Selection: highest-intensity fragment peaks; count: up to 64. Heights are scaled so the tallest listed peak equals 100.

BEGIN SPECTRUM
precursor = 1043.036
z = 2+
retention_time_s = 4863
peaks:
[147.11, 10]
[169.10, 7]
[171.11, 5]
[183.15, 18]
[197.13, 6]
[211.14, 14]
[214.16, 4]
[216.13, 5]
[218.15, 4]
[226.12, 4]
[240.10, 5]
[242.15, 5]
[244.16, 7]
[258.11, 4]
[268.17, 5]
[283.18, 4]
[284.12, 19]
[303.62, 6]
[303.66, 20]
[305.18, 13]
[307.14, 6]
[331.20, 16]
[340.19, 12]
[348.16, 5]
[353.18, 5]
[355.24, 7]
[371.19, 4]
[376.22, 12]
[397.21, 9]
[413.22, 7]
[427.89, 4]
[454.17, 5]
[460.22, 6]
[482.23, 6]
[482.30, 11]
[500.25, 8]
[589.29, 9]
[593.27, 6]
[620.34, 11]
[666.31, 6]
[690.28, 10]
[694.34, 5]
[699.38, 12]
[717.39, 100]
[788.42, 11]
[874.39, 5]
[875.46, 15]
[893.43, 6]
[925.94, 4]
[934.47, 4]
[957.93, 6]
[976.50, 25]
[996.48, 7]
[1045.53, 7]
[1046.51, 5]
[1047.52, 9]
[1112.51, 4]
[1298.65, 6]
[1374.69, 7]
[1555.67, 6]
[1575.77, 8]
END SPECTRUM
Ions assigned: 147.11 is y1 +K; 218.15 is y2 +A; 305.18 is y3 +S; 376.22 is y4 +A; 620.34 is y6 +PF; 717.39 is y7 +P; 788.42 is y8 +A; 875.46 is y9 +S; 976.50 is y10 +T; 1374.69 is y14; 1575.77 is y16 +SN; 211.14 is b2 +PL; 340.19 is b3 +E; 397.21 is b4 +G; 996.48 is b10; 699.38 is y7-H2O; 694.34 is b7-NH3; 183.15 is a2; 169.10 is internal AP; 171.11 is internal GL; 353.18 is internal SAPP; 413.22 is internal APPF; 500.25 is internal PPFAS
Assignment: PLEGLSNGNNITSAPPFASAK
P(correct): 99%
Other possibilities: nothing close
Modified residues: none; Formula: C91H145N25O31; Theoretical neutral mass: 2084.0538 Da; Bond coverage: 15 of 20; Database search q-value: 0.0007; Measured neutral mass: 2084.057 Da

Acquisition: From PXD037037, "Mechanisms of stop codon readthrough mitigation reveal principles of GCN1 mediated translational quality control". The study covers Caenorhabditis elegans and Homo sapiens. The protease used was trypsin. Instrument = Q Exactive HF; fragmentation = HCD.